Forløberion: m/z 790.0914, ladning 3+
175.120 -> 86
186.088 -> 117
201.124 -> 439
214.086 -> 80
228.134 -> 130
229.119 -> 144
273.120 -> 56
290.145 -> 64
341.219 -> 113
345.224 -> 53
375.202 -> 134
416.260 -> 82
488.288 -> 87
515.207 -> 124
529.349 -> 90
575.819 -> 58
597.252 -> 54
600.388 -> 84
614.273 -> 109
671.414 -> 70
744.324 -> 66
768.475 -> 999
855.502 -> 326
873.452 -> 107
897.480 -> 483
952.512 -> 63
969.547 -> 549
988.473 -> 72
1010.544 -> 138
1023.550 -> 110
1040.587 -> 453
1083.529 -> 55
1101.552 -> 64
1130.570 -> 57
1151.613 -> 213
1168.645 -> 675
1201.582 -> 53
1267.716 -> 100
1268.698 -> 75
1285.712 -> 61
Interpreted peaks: 175.120 -> y_1 +R, 345.224 -> y_3 +GL, 416.260 -> y_4 +A, 529.349 -> y_5 +L, 600.388 -> y_6 +A, 671.414 -> y_7 +A, 768.475 -> y_8 +P, 855.502 -> y_9 +S, 969.547 -> y_10 +N, 1040.587 -> y_11 +A, 1168.645 -> y_12 +Q, 1267.716 -> y_13 +V, 229.119 -> b_2 +DI, 515.207 -> b_5 +DNG, 614.273 -> b_6 +V, 988.473 -> b_9 +FVQ, 1101.552 -> b_10 +L, 952.512 -> y_10-NH3, 1023.550 -> y_11-NH3, 1151.613 -> y_12-NH3, 575.819 -> y_12-H2O^2+, 597.252 -> b_6-NH3, 744.324 -> b_7-NH3, 1083.529 -> b_10-H2O, 201.124 -> a_2, 186.088 -> internal AN, 228.134 -> internal VQ, 273.120 -> internal ANS, 341.219 -> internal VQL, 375.202 -> internal FVQ, 488.288 -> internal FVQL
Possible peptides:
1) DIDNGVFVQLVQANSPAALAGLR (99%)
PTMs: none | Formula: C104H170N30O33 | Error: -1.0 ppm | Bond coverage: 16 of 22 | Protein match: Sdcbp protein (sdcbp2, Q803J6) | Location: 132-154 | Protein's organism: Danio rerio | Residues the ladder does not order: D1-I2, D3-G5, F7-Q9, G21-L22

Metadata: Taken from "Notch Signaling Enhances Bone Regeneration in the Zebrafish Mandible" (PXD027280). Taxon: Danio rerio. The study asks how Notch signaling affects bone regeneration after mandibular injury in zebrafish, using pharmacological Notch inhibition and conditional transgenic Notch stimulation. Proteomics of the regenerating mandible tissue was used to examine how Notch shapes the metabolic landscape of the callus. The sample: material: regenerating mandible tissue. Cleaved with trypsin. MS used: Q Exactive HF. These are deconvoluted peaks, so an ion of higher charge, the precursor included, can appear at its 1+ m/z.